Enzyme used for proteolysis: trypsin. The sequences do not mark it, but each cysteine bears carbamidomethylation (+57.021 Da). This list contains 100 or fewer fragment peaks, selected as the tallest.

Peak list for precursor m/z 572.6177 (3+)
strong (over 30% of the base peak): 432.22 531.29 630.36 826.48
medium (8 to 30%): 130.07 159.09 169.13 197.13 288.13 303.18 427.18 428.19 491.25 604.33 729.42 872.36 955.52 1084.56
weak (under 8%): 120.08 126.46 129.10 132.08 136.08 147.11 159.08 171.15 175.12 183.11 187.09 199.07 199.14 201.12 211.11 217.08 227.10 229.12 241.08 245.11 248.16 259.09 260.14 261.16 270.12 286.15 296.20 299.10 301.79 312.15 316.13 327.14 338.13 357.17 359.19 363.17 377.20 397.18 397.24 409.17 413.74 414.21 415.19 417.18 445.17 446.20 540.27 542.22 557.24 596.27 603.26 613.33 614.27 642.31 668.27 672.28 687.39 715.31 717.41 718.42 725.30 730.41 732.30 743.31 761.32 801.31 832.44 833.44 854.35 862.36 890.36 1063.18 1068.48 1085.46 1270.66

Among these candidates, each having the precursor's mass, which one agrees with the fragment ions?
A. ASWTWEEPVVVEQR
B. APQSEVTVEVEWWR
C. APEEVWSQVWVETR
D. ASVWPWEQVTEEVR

Answer: A, ASWTWEEPVVVEQR. Matched b and y fragment ions: 14 for A, 1 for B, 2 for C and 2 for D.

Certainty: 99%
Matched peaks:
159.08 → b2
159.09 → immonium W
169.13 → int. PV-CO
171.15 → int. VV-CO
175.12 → y1
197.13 → int. PV
199.14 → int. VV
201.12 → int. VE-CO
211.11 → int. VE-H2O
227.10 → int. EP
229.12 → int. VE
241.08 → int. EE-H2O
259.09 → int. EE
260.14 → int. WT-CO
270.12 → int. WT-H2O
286.15 → y2-NH3
288.13 → int. WT
296.20 → int. PVV
303.18 → y2
316.13 → int. WE
327.14 → b3-H2O
413.74 → y7²⁺
414.21 → y3-H2O
415.19 → y3-NH3
417.18 → int. TWE
428.19 → b4-H2O
432.22 → y3
445.17 → int. WEE
446.20 → b4
531.29 → y4
542.22 → int. WEEP
603.26 → int. WTWE
613.33 → y5-NH3
614.27 → b5-H2O
630.36 → y5
729.42 → y6
743.31 → b6-H2O
761.32 → b6
826.48 → y7
872.36 → b7-H2O
890.36 → b7
955.52 → y8
1068.48 → b9-H2O
1084.56 → y9